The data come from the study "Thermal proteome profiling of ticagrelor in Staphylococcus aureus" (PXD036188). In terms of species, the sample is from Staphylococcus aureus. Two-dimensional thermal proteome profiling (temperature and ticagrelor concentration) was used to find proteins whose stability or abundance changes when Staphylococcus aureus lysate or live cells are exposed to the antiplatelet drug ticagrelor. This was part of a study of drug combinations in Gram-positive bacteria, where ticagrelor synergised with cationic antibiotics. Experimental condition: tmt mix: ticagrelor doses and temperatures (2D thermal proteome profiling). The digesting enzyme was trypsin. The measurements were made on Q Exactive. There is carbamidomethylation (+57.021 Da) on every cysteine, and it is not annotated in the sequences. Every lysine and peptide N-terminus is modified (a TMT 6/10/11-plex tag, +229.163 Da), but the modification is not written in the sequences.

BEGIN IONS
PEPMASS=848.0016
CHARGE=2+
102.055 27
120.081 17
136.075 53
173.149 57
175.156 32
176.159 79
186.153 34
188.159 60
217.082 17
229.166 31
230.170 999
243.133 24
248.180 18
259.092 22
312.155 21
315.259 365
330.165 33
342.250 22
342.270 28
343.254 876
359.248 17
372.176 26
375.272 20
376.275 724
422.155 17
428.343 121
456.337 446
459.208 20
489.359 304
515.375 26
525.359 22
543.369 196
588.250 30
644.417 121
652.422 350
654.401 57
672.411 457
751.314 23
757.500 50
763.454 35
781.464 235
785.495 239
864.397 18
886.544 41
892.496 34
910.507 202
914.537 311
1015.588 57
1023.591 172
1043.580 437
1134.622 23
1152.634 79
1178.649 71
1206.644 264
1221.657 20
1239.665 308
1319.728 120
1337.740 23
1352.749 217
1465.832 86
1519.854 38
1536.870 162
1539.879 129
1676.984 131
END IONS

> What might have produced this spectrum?
LISELEEYIK, 99%

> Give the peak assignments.
230.170 (whole tag) | 343.254 (b1+) | 376.275 (y1+) | 672.411 (b4+) | 456.337 (b2+) | 1043.580 (b7+) | 315.259 (a1+) | 652.422 (y3+) | 914.537 (b6+) | 1239.665 (y8+) | 489.359 (y2+) | 1206.644 (b8+) | 785.495 (b5+) | 781.464 (y4+) | 1352.749 (y9+) | 910.507 (y5+) | 543.369 (b3+) | 1023.591 (y6+) | 428.343 (a2+) | 644.417 (a4+) | 1319.728 (b9+) | 1152.634 (y7+) | 1178.649 (a8+) | 654.401 (b4-H2O+) | 1015.588 (a7+) | 136.075 (Imm-Y) | 757.500 (a5+) | 886.544 (a6+) | 763.454 (y4-H2O+) | 892.496 (y5-H2O+) | 330.165 (ISE internal) | 102.055 (Imm-E) | 515.375 (a3+) | 372.176 (ELE internal) | 243.133 (EL internal) | 1134.622 (y7-H2O+) | 525.359 (b3-H2O+) | 259.092 (EE internal) | 312.155 (ISE-H2O internal) | 1221.657 (y8-H2O+) | 459.208 (SELE internal) | 217.082 (SE internal) | 422.155 (EEY internal) | 359.248 (y1-NH3+)